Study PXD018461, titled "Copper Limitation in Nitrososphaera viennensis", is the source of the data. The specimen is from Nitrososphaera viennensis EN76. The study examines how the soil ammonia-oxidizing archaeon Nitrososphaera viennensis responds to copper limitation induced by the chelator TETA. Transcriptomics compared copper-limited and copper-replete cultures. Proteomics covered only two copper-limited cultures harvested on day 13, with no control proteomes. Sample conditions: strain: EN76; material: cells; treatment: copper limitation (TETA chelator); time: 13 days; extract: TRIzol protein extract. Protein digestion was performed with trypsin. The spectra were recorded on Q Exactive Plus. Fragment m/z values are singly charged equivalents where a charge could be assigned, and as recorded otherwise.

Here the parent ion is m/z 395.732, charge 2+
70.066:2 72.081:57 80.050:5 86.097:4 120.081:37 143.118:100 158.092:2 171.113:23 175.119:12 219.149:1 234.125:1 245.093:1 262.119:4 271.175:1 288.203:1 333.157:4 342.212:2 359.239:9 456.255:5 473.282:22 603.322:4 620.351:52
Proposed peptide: AVFNALR
Match probability: 99%
Modifications: none | Theoretical neutral mass: 789.4497 Da | Share of listed intensity explained: 97% | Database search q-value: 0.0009 | Species: Nitrososphaera viennensis | Precursor neutral mass: 789.449 Da | Order not fixed by the main ion series: A1-V2
Peak annotations: [(143.118, "a2"), (72.081, "imm V"), (620.351, "y5"), (120.081, "imm F"), (171.113, "b2"), (473.282, "y4"), (175.119, "y1"), (359.239, "y3"), (456.255, "y4-NH3"), (86.097, "imm L/I"), (333.157, "internal FNA"), (262.119, "internal FN"), (603.322, "y5-NH3"), (342.212, "y3-NH3"), (158.092, "y1-NH3"), (271.175, "y2-NH3"), (288.203, "y2"), (234.125, "internal FN-CO")]